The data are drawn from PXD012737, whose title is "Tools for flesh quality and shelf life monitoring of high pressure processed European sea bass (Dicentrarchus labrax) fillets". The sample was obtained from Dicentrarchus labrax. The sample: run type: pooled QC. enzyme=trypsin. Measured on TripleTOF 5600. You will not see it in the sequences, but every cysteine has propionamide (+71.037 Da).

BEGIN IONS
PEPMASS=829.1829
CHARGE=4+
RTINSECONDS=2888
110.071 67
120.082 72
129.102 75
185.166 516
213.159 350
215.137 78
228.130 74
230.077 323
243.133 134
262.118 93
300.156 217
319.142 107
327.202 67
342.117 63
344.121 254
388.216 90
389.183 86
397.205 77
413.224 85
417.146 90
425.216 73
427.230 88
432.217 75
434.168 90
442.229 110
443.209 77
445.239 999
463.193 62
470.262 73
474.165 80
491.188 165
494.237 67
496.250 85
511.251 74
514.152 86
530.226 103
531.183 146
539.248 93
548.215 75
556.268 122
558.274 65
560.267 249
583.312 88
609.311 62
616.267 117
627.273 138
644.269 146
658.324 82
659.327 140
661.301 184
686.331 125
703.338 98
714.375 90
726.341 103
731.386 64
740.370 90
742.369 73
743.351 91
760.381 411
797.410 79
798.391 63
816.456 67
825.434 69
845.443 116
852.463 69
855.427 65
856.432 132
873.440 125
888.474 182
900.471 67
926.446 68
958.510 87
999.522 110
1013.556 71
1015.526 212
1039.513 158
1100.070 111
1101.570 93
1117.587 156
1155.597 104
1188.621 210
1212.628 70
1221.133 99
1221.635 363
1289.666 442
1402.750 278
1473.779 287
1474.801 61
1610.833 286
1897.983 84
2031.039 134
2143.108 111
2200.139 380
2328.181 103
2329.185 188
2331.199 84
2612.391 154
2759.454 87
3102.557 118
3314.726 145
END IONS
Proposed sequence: VINDNFGIIEGLMSTVHAITATQKTVDGPSGK [confident, 99%]
Modified residues: none; Error: +0.0 ppm; Share of listed intensity explained: 60%; Precursor neutral mass: 3312.702 Da
What each peak is:
ion	m/z
y5	445.239
a2	185.166
y13	1289.666
y8	760.381
b2	213.159
int ND	230.077
y15	1473.779
y16	1610.833
y14	1402.750
int NDN	344.121
y6	560.267
int IEG	300.156
y12	1188.621
y23 13C	2329.185
y9	888.474
int NDNF	491.188
y11	1117.587
y7	659.327
int IE	243.133
b8	873.440
b5	556.268
a8	845.443
y22^2	1100.070
y10-NH3	999.522
b4	442.229
int NFG	319.142
y23-H2O^2	1155.597
y23	2328.181
y24^2	1221.133
b6	703.338
b5-NH3	539.248
int NF	262.118
y8-NH3	743.351
int DNFG	434.168
y4	388.216
y5-H2O	427.230
int GLMS	389.183
y19	1897.983
y16-NH3^2	797.410
int IT	215.137
y1-H2O	129.102
int STVH	425.216
y8-H2O	742.369
F immonium	120.082
y24-NH3^2	1212.628
b3	327.202
H immonium	110.071
b8-H2O	855.427